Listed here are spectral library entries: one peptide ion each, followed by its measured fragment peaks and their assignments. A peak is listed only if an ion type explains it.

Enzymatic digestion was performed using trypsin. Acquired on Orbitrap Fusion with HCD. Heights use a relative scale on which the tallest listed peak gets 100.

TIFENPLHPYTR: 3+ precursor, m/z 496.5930
peak_mz: 136.076; y: 22; ann: Imm-Y
peak_mz: 175.119; y: 7; ann: y1
peak_mz: 187.144; y: 100; ann: a2
peak_mz: 197.128; y: 6; ann: b2-H2O
peak_mz: 215.139; y: 17; ann: b2
peak_mz: 249.123; y: 11; ann: FE-CO internal
peak_mz: 265.118; y: 3; ann: YT internal
peak_mz: 277.118; y: 11; ann: FE internal
peak_mz: 325.187; y: 2; ann: NPL internal
peak_mz: 337.174; y: 4; ann: y5^2
peak_mz: 376.194; y: 4; ann: y9^3
peak_mz: 391.161; y: 5; ann: FEN internal
peak_mz: 442.242; y: 10; ann: y7^2
peak_mz: 445.253; y: 2; ann: PLHP internal
peak_mz: 499.264; y: 7; ann: y8^2
peak_mz: 536.282; y: 35; ann: y4
peak_mz: 563.786; y: 3; ann: y9^2
peak_mz: 637.319; y: 12; ann: y10^2
peak_mz: 673.341; y: 17; ann: y5
peak_mz: 786.425; y: 4; ann: y6
peak_mz: 883.477; y: 16; ann: y7
peak_mz: 997.519; y: 4; ann: y8
Match confidence: 99%

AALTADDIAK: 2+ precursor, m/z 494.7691
peak_mz: 115.087; y: 37; ann: a2
peak_mz: 129.102; y: 96; ann: y1-H2O
peak_mz: 130.086; y: 67; ann: y1-NH3
peak_mz: 143.081; y: 29; ann: b2
peak_mz: 147.113; y: 67; ann: y1
peak_mz: 201.123; y: 25; ann: y2-NH3
peak_mz: 218.150; y: 26; ann: y2
peak_mz: 256.166; y: 15; ann: b3
peak_mz: 357.213; y: 16; ann: b4
peak_mz: 561.288; y: 15; ann: y5
peak_mz: 632.325; y: 54; ann: y6
peak_mz: 733.373; y: 100; ann: y7
peak_mz: 846.456; y: 40; ann: y8
Match confidence: 99%

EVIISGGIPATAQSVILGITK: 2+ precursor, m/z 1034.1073
peak_mz: 201.123; y: 20; ann: a2
peak_mz: 211.107; y: 9; ann: b2-H2O
peak_mz: 229.118; y: 37; ann: b2
peak_mz: 248.160; y: 7; ann: y2
peak_mz: 270.145; y: 4; ann: PAT internal
peak_mz: 314.207; y: 5; ann: a3
peak_mz: 315.166; y: 17; ann: QSV internal
peak_mz: 324.191; y: 11; ann: b3-H2O
peak_mz: 342.202; y: 49; ann: b3
peak_mz: 400.255; y: 7; ann: y4-H2O
peak_mz: 418.266; y: 10; ann: y4
peak_mz: 427.291; y: 4; ann: a4
peak_mz: 428.250; y: 12; ann: QSVI internal
peak_mz: 437.275; y: 6; ann: b4-H2O
peak_mz: 455.285; y: 9; ann: b4
peak_mz: 469.241; y: 9; ann: PATAQ internal
peak_mz: 524.306; y: 5; ann: b5-H2O
peak_mz: 531.350; y: 9; ann: y5
peak_mz: 542.319; y: 4; ann: b5
peak_mz: 628.365; y: 7; ann: a7
peak_mz: 638.348; y: 10; ann: b7-H2O
peak_mz: 644.433; y: 11; ann: y6
peak_mz: 649.888; y: 5; ann: y13^2
peak_mz: 656.359; y: 31; ann: b7
peak_mz: 830.534; y: 7; ann: y8
peak_mz: 958.590; y: 5; ann: y9
peak_mz: 1029.626; y: 6; ann: y10
peak_mz: 1130.675; y: 6; ann: y11
peak_mz: 1281.749; y: 4; ann: y13-NH3
peak_mz: 1298.764; y: 100; ann: y13
peak_mz: 1411.842; y: 4; ann: y14
peak_mz: 1525.890; y: 9; ann: y16
peak_mz: 1526.891; y: 10; ann: y16 iso1
peak_mz: 1612.917; y: 12; ann: y17
Match confidence: 99%

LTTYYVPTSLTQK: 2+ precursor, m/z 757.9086
peak_mz: 129.102; y: 55; ann: y1-H2O
peak_mz: 130.086; y: 26; ann: y1-NH3
peak_mz: 136.075; y: 84; ann: Imm-Y
peak_mz: 147.112; y: 43; ann: y1
peak_mz: 187.143; y: 22; ann: a2
peak_mz: 197.128; y: 28; ann: b2-H2O
peak_mz: 215.138; y: 20; ann: b2
peak_mz: 275.171; y: 15; ann: y2
peak_mz: 298.176; y: 29; ann: b3-H2O
peak_mz: 376.219; y: 16; ann: y3
peak_mz: 428.180; y: 15; ann: TYY internal
peak_mz: 774.434; y: 100; ann: y7
peak_mz: 873.502; y: 31; ann: y8
peak_mz: 1036.564; y: 32; ann: y9
peak_mz: 1199.620; y: 12; ann: y10
Match confidence: 99%